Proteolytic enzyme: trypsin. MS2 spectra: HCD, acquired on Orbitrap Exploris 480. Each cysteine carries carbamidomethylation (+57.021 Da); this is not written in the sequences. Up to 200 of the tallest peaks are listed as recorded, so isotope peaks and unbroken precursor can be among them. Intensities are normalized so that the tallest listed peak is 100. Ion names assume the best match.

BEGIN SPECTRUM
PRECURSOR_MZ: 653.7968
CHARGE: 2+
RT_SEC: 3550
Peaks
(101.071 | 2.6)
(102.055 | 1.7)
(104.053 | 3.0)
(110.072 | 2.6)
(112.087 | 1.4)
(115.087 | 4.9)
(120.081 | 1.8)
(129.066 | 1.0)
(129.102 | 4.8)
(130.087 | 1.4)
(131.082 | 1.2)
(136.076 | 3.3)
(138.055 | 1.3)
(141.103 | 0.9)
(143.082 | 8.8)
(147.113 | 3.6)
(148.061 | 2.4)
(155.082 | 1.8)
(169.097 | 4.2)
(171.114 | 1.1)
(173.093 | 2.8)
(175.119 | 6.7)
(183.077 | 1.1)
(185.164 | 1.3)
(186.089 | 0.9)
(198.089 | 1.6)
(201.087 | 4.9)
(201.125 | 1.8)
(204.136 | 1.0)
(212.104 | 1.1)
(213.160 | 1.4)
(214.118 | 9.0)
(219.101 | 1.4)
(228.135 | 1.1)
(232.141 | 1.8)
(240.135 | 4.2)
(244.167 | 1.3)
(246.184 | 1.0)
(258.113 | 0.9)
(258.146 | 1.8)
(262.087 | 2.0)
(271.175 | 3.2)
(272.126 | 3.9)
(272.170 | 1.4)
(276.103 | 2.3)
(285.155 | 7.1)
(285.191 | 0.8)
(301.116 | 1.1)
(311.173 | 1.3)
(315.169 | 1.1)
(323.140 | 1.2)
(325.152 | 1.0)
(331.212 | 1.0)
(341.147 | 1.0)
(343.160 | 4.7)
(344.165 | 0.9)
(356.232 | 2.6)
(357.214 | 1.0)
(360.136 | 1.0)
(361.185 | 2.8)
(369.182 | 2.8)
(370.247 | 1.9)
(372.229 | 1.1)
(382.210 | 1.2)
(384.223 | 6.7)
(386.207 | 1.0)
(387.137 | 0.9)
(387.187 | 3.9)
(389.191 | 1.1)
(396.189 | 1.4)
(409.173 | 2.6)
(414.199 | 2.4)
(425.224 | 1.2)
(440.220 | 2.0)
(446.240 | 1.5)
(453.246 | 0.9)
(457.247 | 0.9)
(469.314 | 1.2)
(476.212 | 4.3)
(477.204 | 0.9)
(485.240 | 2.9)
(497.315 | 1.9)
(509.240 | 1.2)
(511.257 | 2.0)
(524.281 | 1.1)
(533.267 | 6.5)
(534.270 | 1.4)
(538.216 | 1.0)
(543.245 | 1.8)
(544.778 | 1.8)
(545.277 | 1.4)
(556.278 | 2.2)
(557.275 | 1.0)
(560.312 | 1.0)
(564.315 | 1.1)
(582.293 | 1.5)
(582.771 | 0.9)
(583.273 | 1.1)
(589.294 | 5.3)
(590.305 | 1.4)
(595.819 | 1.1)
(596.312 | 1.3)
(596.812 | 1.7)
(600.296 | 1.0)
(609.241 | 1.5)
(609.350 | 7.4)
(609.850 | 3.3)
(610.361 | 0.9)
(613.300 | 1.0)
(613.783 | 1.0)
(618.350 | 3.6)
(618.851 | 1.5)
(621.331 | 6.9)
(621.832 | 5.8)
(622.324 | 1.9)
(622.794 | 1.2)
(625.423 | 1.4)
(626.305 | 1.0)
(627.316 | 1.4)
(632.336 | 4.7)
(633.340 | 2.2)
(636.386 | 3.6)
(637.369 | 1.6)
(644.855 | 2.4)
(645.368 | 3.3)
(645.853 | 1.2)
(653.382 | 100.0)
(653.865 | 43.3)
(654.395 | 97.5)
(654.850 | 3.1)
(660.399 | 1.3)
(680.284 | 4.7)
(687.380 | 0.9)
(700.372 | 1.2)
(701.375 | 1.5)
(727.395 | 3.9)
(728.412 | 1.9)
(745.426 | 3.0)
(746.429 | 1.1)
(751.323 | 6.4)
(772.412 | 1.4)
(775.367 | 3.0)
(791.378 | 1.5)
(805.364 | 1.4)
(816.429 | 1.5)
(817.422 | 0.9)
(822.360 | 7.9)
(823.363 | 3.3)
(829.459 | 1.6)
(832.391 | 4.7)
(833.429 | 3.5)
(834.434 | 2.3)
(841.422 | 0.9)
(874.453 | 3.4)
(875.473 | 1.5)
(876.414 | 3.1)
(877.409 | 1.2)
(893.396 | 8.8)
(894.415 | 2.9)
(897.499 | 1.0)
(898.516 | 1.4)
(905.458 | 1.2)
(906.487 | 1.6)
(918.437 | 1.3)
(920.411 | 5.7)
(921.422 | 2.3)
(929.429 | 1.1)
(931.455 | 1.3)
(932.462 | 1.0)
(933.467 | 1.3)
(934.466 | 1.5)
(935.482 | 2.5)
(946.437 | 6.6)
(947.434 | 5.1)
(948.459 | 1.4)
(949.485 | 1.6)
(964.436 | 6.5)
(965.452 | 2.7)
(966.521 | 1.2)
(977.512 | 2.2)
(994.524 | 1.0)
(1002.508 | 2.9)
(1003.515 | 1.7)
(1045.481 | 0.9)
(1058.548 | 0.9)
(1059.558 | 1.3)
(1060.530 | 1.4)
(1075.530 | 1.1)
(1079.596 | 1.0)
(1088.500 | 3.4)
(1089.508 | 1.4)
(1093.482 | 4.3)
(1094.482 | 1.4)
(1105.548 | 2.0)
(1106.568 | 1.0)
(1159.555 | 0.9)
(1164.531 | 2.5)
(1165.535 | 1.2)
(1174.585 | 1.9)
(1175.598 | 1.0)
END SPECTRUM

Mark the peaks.
214.118 = b3, 143.082 = b2, 175.119 = y1, 946.437 = y8, 589.294 = y5, 947.434 = y8 13C, 115.087 = a2, 832.391 = y7, 476.212 = y4, 1093.482 = y9, 104.053 = immonium M, 775.367 = y6, 361.185 = y3, 1164.531 = y10, 102.055 = immonium E, 1094.482 = y9 13C, 112.087 = immonium R-NH3, 1165.535 = y10 13C, 929.429 = y8-NH3

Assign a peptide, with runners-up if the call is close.
AAAM(+15.99)NGWIDGER - 0.99